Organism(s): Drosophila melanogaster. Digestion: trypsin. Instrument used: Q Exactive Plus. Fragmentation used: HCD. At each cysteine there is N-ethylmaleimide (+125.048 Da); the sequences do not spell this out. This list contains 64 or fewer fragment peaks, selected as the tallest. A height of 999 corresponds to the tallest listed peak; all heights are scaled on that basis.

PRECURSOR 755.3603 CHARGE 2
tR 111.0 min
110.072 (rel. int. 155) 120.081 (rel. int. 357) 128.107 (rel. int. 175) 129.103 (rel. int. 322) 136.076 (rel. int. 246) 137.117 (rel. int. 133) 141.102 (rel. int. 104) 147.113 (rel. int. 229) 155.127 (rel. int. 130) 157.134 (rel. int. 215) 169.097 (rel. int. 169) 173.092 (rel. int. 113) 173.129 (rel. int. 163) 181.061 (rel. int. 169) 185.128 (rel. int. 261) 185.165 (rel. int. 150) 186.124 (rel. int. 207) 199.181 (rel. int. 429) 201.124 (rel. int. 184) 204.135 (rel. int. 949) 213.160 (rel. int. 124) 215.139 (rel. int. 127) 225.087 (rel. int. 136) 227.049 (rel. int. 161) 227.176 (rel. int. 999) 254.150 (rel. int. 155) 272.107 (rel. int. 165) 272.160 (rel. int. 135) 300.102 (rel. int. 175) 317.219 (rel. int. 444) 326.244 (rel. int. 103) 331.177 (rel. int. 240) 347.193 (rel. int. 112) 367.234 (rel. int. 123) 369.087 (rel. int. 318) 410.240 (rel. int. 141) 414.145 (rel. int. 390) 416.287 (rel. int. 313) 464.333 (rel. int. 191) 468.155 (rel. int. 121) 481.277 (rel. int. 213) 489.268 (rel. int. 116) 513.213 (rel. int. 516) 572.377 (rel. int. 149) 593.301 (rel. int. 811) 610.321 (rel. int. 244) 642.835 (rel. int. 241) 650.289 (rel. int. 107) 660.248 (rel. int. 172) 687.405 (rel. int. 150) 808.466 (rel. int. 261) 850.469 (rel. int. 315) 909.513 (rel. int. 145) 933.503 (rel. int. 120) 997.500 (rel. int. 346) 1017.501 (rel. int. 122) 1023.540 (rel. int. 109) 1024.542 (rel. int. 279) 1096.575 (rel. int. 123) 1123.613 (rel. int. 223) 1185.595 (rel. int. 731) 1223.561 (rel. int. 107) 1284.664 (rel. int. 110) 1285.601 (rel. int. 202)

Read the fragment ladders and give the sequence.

The precursor sits at m/z 755.3603 with charge 2+, so the neutral mass is 1508.706 Da.

y series | from C-terminus | start H2O + H+ (19.018):
y1 147.113: +128.095 = K
y2 204.135: +57.022 = G
y3 317.219: +113.084 = L/I
y4 416.287: +99.068 = V
y ion 572.377: +156.090 = maybe R, or G + V; order not shown
y ion 687.405: +115.028 = D
y ion 850.469: +163.064 = Y
y ion 997.500: +147.031 = M(+15.99)
y ion 1096.575: +99.075 = V
Last y -> MH+ (whole peptide): 413.14 = an unread stretch

b ions, from the N-terminus, starting at a proton (1.007):
b2 300.102: +299.095 = maybe A + C(+125.05); order not shown
b3 414.145: +114.043 = N
b4 513.213: +99.068 = V
b5 660.248: +147.035 = M(+15.99)

So far the sequence reads <gap 299.095>NVM(+15.99)YD<gap 156.090>VLGK, with masses in place of the unread parts. Leu and Ile weigh the same, so both are written L.

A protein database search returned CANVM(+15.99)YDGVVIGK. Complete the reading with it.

- C(+125.05)A: calculated 299.094, observed 299.095
- GV: calculated 156.090, observed 156.090
The whole peptide comes to 1508.700 Da, against 1508.706 measured.

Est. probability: 99%
Annotation: 204.135 y2, 513.213 b4, 317.219 y3, 414.145 b3, 997.500 y9, 129.103 y1-H2O, 850.469 y8, 416.287 y4, 136.076 imm(Y), 147.113 y1, 186.124 y2-H2O, 300.102 b2, 660.248 b5, 272.107 a2, 687.405 y7, 572.377 y6, 1096.575 y10, 933.503 y9-CH4SO
Another precursor seems to contribute: LIVPASQCGSLIGK (2+), giving 227.176 b2, 326.244 b3, 1017.501 y9, 1185.595 y11, 1284.664 y12